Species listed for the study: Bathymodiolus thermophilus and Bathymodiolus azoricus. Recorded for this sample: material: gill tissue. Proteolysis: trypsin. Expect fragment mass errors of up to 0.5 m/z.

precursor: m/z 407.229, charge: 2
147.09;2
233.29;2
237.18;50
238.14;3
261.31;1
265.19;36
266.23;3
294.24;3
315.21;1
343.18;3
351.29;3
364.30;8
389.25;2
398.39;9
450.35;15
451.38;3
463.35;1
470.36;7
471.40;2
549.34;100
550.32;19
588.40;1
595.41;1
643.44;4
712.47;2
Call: TYVVFGK [0.99]
PTMs: none
Molecular formula: C40H60N8O10
Theoretical neutral mass: 812.4432 Da
Bonds covered: 4 of 6
Neutral mass: 812.443 Da
Order not shown by the fragments: T1-Y2, F5-G6
Peak identities: y1+ (147.09), a2+ (237.18), b2+ (265.19), y3+ (351.29), b3+ (364.30), parent-H2O++ (398.39), y4+ (450.35), y4+ 13C (451.38), b4+ (463.35), y5+ (549.34), y5+ 13C (550.32)